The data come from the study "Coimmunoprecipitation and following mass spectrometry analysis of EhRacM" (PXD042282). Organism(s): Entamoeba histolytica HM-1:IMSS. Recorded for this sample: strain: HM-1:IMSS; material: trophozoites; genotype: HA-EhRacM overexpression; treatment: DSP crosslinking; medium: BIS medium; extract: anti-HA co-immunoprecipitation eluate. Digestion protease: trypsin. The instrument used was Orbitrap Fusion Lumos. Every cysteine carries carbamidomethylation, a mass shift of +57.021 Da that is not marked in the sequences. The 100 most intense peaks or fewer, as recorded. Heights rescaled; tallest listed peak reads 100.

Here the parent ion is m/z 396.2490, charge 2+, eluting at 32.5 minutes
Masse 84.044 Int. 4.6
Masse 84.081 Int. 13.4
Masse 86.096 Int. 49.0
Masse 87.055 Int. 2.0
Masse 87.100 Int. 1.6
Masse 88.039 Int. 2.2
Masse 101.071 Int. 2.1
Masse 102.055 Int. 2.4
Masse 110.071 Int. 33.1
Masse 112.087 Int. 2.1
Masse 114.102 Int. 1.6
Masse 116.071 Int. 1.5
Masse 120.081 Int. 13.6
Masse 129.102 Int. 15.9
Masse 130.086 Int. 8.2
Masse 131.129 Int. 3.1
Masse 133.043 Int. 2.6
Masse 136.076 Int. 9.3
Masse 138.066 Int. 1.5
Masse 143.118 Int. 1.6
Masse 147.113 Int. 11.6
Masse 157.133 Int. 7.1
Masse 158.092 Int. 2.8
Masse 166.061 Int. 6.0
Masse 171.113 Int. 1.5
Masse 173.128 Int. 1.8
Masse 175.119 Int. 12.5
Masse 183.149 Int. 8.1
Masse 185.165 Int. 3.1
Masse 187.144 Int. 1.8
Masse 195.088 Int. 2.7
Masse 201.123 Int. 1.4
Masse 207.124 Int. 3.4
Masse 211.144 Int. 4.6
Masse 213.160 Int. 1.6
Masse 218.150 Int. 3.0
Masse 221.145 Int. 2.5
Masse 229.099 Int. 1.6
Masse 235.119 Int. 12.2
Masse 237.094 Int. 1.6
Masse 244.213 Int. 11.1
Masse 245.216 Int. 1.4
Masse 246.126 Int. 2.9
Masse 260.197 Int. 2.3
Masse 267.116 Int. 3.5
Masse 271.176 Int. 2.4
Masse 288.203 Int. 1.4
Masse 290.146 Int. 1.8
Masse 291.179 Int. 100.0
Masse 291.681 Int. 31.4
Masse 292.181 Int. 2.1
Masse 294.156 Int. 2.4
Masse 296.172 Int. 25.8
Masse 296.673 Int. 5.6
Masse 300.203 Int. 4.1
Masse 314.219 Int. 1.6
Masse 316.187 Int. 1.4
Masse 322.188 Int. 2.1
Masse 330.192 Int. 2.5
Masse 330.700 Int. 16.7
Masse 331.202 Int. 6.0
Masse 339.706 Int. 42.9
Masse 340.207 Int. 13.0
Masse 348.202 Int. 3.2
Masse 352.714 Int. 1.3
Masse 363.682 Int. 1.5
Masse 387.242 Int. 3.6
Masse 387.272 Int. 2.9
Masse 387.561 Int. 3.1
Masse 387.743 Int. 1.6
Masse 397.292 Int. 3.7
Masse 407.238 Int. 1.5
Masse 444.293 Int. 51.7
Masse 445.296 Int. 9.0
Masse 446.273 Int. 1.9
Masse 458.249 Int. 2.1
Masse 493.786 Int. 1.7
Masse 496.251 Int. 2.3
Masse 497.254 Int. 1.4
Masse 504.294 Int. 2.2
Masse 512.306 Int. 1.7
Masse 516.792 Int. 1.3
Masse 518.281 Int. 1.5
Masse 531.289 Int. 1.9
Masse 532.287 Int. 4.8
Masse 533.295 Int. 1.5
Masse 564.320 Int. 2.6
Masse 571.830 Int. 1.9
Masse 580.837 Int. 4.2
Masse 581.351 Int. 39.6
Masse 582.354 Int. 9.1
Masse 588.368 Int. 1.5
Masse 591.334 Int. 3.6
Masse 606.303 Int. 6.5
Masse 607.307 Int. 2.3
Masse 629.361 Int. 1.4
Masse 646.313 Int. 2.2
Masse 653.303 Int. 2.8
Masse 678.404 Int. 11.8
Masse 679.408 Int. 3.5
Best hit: LPHGVLR (confidence 0.99)
Mods: none | Formula: C36H62N12O8 | Theoretical neutral mass: 790.4814 Da | Matched intensity: 64% | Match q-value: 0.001 | Protein match: Aminoacyl-histidine dipeptidase, putative (EHI_042170, C4M4H1) | Taxon: Entamoeba histolytica | Order not fixed by the main ion series: none
Fragment annotation:
y5++	291.179
y4	444.293
Imm-L/I	86.096
y6++	339.706
y5	581.351
Imm-H	110.071
y5++ isotope	291.681
y6++ isotope	340.207
y1	175.119
int. PH	235.119
y6	678.404
y5 isotope	582.354
y4 isotope	445.296
a2	183.149
b2	211.144
precursor-H2O++	387.242
y6 isotope	679.408
int. PH-CO	207.124
b3	348.202
int. VL-CO	185.165
y3	387.272
y1-NH3	158.092
int. HG	195.088
y5-NH3	564.320
b3-H2O	330.192
int. HGV	294.156
y2-NH3	271.176
b5	504.294
Imm-R-NH3	112.087
y5++ 2nd isotope	292.181
int. VL	213.160
Imm-L/I isotope	87.100
precursor-H2O++ isotope	387.743
int. HGVL	407.238
y2	288.203